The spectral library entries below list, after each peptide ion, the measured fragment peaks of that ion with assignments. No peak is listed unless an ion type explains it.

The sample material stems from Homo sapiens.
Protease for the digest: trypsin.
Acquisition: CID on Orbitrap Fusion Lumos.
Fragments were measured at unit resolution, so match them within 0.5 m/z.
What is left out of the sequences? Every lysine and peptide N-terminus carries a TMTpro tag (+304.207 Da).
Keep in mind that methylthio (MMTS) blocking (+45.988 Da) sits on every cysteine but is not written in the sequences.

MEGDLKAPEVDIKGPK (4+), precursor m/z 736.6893
436.3		10 = b1
576.0		100 = y5++
605.4		34 = y3
606.5		8 = y3 M+1
641.9		22 = b6++
677.5		57 = b7++
780.6		42 = b13+++
796.1		55 = y9++
897.7		95 = b11++
954.1		7 = b12++
1037.8		12 = y4
Assignment confidence: high

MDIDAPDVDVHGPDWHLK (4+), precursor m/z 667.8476
351.4		9 = y3++
444.4		72 = y4++
451.4		27 = y1
452.4		4 = y1 M+1
465.1		10 = y9+++
536.5		17 = y11+++
550.4		7 = y6++
551.3		17 = b2
552.3		3 = b2 M+1
564.4		34 = y2
565.5		8 = y2 M+1
579.0		33 = y7++
607.3		67 = y13+++
631.0		42 = y14+++
647.6		37 = y8++
697.1		12 = y9++
702.6		25 = b16+++
740.4		15 = b17+++
754.6		20 = y10++
757.0		16 = b11++
779.4		35 = b4
780.4		13 = b4 M+1
785.5		7 = b12++
804.2		9 = y11++
850.5		43 = b5
851.4		15 = b5 M+1
861.7		11 = y12++
882.6		4 = b14-H2O++
891.7		100 = b14++
910.2		40 = y13++
945.7		5 = y14++
1062.5		8 = b7
1063.5		4 = b7 M+1
1276.6		7 = b9
1277.7		4 = b9 M+1
1375.7		4 = b10
Assignment confidence: high

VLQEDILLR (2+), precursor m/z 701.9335
376.3		9 = a1
404.4		23 = b1
514.4		90 = y4
515.2		12 = y4 M+1
517.3		12 = b2
628.5		8 = b3-NH3
629.5		17 = y5
645.4		14 = b3
693.1		31 = prec-H2O++
758.5		5 = y6
886.4		11 = y7
889.5		100 = b5
890.3		10 = b5 M+1
999.6		41 = y8
1000.7		7 = y8 M+1
1002.6		14 = b6
1098.8		5 = b7-NH3
1115.7		12 = b7
1228.7		11 = b8
Assignment confidence: high